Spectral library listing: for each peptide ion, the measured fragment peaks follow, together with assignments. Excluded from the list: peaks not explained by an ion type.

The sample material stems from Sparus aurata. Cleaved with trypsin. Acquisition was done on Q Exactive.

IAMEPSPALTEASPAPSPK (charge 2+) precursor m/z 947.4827
<peaks>
147.111   12 <y1+>
157.132   16 <a2+>
185.127   47 <b2+>
244.164   20 <y2+>
282.179   14 <internal-PAL>
316.167   20 <b3+>
332.125   14 <internal-AME>
353.180   17 <internal-PSPA>
428.248   22 <y4+>
445.208   23 <b4+>
596.335   31 <y6+>
633.338   37 <y13++>
683.366   22 <y7+>
725.376   22 <y15++>
754.404   10 <y8+>
883.449   16 <y9+>
984.493   42 <y10+>
1097.577   13 <y11+>
1098.576   15 <y11+ M+1>
1265.663   43 <y13+>
1352.694   12 <y14+>
1449.749   100 <y15+>
</peaks>
Certainty: confident

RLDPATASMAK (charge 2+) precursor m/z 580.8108
<peaks>
84.081   72 <immonium K-NH3>
86.096   100 <immonium L/I>
88.039   11 <immonium D>
104.053   31 <immonium M>
112.086   11 <immonium R-NH3>
129.102   92 <y1-H2O+>
130.086   36 <y1-NH3+>
147.112   67 <y1+>
200.138   8 <y2-H2O+>
201.122   35 <y2-NH3+>
218.148   31 <y2+>
354.193   8 <b7-H2O++>
385.217   65 <b3+>
725.388   8 <b7+>
776.392   17 <y8+>
794.410   12 <b8-H2O+>
812.422   16 <b8+>
915.465   8 <a9+>
943.465   17 <b9+>
986.505   10 <a10+>
1014.496   11 <b10+>
</peaks>
Certainty: confident